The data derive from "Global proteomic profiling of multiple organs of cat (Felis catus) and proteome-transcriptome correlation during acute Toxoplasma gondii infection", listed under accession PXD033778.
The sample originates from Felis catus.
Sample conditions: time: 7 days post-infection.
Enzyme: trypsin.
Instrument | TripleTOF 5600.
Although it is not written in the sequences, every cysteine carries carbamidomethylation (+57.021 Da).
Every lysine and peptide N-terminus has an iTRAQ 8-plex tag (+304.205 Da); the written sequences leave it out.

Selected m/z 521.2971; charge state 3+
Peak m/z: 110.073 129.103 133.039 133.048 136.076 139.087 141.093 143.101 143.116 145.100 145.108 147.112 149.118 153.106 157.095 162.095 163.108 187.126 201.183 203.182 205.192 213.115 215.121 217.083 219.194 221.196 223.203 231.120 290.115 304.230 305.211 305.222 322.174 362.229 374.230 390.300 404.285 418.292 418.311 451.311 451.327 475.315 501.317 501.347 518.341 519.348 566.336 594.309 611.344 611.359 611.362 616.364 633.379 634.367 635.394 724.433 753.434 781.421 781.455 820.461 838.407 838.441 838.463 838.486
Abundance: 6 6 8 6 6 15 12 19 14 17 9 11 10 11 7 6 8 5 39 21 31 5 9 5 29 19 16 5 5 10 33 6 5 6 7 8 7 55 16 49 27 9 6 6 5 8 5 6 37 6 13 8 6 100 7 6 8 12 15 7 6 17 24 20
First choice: LTDFGLCK
Probability correct: 50%
Lower-ranked matches: ITDFGLCK - 50%
Leucine and isoleucine cannot be told apart here.
Observed mass: 1560.869 Da
Peak annotations, assuming the first:
- 451.311: y1
- 611.344: y2
- 724.433: y3
- 781.455: y4
- 418.292: b1
- 519.348: b2
- 634.367: b3
- 838.463: b5
- 616.364: b3-H2O
- 820.461: b5-H2O
- 390.300: a1
- 305.211: intact tag